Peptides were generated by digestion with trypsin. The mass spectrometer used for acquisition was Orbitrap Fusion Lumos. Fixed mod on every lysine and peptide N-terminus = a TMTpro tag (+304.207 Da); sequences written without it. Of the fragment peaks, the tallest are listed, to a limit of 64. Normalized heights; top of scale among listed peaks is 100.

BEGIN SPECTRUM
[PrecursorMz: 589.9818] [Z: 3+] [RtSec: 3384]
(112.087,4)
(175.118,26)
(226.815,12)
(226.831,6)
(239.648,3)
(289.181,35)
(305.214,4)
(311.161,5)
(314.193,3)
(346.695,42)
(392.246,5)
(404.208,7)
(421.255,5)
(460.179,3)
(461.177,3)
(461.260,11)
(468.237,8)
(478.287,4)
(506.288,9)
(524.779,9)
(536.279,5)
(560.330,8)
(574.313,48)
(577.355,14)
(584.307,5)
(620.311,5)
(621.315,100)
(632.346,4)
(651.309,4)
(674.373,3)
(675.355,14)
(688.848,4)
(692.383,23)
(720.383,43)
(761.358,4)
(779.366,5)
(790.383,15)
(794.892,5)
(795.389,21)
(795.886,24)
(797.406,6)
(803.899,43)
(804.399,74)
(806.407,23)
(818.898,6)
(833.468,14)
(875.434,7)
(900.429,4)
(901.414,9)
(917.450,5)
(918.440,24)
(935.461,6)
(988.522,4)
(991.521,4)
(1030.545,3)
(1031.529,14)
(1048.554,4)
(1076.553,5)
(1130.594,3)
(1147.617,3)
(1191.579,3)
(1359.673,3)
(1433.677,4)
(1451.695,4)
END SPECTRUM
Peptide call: SNDVIQDDVFRR (very high, 99%)
Elemental formula: C69[13C]7H123N21[15N]2O25; Theoretical neutral mass: 1766.9236 Da; Intensity explained: 65%; Backbone bonds with an ion: 10 of 11; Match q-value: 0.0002; Observed mass: 1766.924 Da; Residues whose order the peaks leave open: F10-R11
Peak annotations: 175.12 = y1 | 478.29 = y3 | 239.65 = y3 2+ | 577.36 = y4 | 289.18 = y4 2+ | 692.38 = y5 | 346.70 = y5 2+ | 404.21 = y6 2+ | 935.46 = y7 | 468.24 = y7 2+ | 1048.55 = y8 | 524.78 = y8 2+ | 1147.62 = y9 | 574.31 = y9 2+ | 688.85 = y11 2+ | 392.25 = b1 | 506.29 = b2 | 621.32 = b3 | 720.38 = b4 | 833.47 = b5 | 1076.55 = b7 | 1191.58 = b8 | 797.41 = b11 2+ | 314.19 = y2-NH3 | 461.26 = y3-NH3 | 560.33 = y4-NH3 | 674.37 = y5-H2O | 675.36 = y5-NH3 | 790.38 = y6-NH3 | 917.45 = y7-H2O | 918.44 = y7-NH3 | 1030.55 = y8-H2O | 1031.53 = y8-NH3 | 1130.59 = y9-NH3 | 1359.67 = y11-NH3 | 584.31 = p-NH3 3+ | 112.09 = R-NH3 immonium | 305.21 = whole tag